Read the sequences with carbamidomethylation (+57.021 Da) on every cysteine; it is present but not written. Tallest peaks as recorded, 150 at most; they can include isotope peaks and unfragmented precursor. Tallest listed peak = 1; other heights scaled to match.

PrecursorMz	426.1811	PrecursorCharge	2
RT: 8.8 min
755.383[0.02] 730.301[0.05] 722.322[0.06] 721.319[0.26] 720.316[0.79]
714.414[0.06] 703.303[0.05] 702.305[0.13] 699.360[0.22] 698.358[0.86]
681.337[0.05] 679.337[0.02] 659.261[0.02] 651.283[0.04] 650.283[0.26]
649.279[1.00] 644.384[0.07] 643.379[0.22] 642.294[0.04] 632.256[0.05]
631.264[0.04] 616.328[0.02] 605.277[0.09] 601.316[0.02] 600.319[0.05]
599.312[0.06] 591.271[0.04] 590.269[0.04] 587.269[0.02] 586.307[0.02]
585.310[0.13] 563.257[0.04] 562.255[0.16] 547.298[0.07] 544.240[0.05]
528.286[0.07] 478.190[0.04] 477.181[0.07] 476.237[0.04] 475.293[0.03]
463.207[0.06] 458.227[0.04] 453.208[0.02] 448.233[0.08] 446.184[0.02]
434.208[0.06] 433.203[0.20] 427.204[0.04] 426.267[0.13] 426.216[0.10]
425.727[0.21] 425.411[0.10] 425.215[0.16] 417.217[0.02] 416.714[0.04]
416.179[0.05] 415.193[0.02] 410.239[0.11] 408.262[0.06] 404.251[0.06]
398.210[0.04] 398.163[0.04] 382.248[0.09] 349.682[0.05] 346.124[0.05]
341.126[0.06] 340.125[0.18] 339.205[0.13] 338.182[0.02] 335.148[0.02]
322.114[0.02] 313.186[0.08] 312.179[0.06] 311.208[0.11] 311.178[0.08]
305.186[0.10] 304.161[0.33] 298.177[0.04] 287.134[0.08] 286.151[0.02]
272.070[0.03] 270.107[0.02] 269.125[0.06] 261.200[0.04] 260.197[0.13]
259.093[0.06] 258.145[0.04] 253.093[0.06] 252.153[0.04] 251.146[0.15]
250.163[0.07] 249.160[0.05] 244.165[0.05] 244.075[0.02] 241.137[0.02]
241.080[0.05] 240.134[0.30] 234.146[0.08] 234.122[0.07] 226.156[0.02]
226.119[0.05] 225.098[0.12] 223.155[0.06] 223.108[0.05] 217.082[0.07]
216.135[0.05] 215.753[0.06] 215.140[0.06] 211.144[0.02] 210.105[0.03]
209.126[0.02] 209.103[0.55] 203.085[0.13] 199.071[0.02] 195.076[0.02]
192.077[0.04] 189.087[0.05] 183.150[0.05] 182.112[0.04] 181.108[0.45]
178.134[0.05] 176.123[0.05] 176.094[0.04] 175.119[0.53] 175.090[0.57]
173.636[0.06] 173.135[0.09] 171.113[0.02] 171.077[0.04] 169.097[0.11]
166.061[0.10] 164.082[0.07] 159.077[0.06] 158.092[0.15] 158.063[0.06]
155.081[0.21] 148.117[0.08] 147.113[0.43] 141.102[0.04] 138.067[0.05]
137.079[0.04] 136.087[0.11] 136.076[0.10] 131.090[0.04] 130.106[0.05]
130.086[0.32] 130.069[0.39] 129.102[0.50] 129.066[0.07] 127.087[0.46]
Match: MASEEER
Estimated confidence: 0.99
Competing matches: none found
Molecular formula: C32H54N10O15S
Mass error: -1.7 ppm
Explained intensity: 30%
Bond coverage: 5 of 6
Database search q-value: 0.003
From protein: Protein-glutamine gamma-glutamyltransferase 4 (Tgm4, Q8BZH1)
Residues: 139-145
Neutral mass: 850.348 Da
Specificity: one end was not made by the enzyme
Order not fixed by the main ion series: S3-E4
Assignments: [(175.119, "y1 +R"), (304.161, "y2 +E"), (433.203, "y3 +E"), (649.279, "y5 +SE"), (720.316, "y6 +A"), (203.085, "b2 +MA"), (158.092, "y1-17"), (286.151, "y2-18"), (287.134, "y2-17"), (415.193, "y3-18"), (416.179, "y3-17"), (544.240, "y4-18"), (631.264, "y5-18"), (632.256, "y5-17"), (702.305, "y6-18"), (175.090, "a2"), (346.124, "internal-SEE"), (176.094, "a2+i"), (176.123, "y1+i"), (434.208, "y3+i"), (650.283, "y5+i"), (651.283, "y5+2i"), (703.303, "y6-18+i"), (721.319, "y6+i"), (722.322, "y6+2i")]

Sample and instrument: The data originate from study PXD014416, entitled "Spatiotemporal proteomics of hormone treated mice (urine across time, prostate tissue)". The origin of the sample is Mus musculus. Recorded for this sample: material: prostate; treatment: untreated; time: 8 weeks. Cleavage enzyme: trypsin. Fragmentation was carried out by HCD, with Q Exactive as the instrument.